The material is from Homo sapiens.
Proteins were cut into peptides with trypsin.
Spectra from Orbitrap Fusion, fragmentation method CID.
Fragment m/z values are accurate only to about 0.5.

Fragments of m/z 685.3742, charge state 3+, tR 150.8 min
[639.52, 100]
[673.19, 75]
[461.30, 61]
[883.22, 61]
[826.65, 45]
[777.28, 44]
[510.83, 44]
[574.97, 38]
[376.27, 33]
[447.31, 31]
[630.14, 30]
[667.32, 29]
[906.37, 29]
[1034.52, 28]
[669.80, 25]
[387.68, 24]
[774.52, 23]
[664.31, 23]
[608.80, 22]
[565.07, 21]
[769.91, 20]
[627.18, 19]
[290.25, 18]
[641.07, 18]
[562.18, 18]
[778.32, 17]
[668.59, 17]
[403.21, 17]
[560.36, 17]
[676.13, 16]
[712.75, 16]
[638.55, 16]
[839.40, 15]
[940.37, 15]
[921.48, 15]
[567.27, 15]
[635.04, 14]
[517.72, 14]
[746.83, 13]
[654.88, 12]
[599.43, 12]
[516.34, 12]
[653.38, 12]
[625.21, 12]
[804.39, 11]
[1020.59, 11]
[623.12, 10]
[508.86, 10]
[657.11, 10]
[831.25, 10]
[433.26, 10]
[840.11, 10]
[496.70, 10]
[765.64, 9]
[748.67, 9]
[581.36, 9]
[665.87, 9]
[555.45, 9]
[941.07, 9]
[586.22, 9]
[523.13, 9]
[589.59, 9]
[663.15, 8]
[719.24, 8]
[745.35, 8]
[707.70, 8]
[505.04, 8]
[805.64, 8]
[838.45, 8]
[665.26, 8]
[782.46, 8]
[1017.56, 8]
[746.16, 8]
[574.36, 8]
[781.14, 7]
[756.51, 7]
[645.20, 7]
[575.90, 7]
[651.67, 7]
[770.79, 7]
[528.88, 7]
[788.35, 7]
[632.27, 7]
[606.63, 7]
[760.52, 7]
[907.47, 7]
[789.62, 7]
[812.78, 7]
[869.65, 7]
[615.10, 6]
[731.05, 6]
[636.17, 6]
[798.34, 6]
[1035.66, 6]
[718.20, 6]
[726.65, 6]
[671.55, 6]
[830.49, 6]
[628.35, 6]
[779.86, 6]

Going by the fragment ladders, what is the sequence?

The uncharged mass of the precursor at m/z 685.3742 (3+) is 2053.101 Da.

Reading the y ions from the C-terminus, with water plus a proton (19.018) as the start:
y2 290.25: +271.23 = a gap that may be D + R (this step gives no order)
y3 403.21: +112.96 = L/I
y4 516.34: +113.13 = L/I
y5 630.14: +113.80 = N
y6 777.28: +147.14 = F
y7 906.37: +129.09 = E
y8 1034.52: +128.15 = Q
Difference between MH+ and the last y ion: 1019.59 = a gap that this step does not resolve

b series (read from the N-terminus; start 1.007, a proton):
b ion 627.18: +626.17 = a gap that this step does not resolve
b ion 921.48: +294.30 = a gap that may be F + F, or F + M(+15.99), or M + Y, or M(+15.99) + M(+15.99) (this step gives no order)
b ion 1020.59: +99.11 = V

Together the steps give [626.17][294.30]VQEFNLL[271.23], with each open stretch written as its mass. L = Leu or Ile.

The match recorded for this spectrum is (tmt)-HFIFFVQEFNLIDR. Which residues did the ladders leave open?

(tmt)-HFI weighs 626.374, for the gap of 626.17.
FF weighs 294.137, for the gap of 294.30.
DR weighs 271.128, for the gap of 271.23.
Whole peptide: calculated 2053.099 Da, measured 2053.101.

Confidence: 99%
Peak identities:
290.25 y2
387.68 b4++
403.21 y3
461.30 b5++
510.83 b6++
516.34 y4
517.72 y8++
567.27 y9++
574.97 b7++
627.18 b3
628.35 b3 M+1
630.14 y5
639.52 b8++
641.07 y10++
712.75 b9++
769.91 b10++
777.28 y6
778.32 y6 M+1
826.65 b11++
883.22 b12++
906.37 y7
907.47 y7 M+1
921.48 b5
940.37 b13++
1020.59 b6
1034.52 y8
1035.66 y8 M+1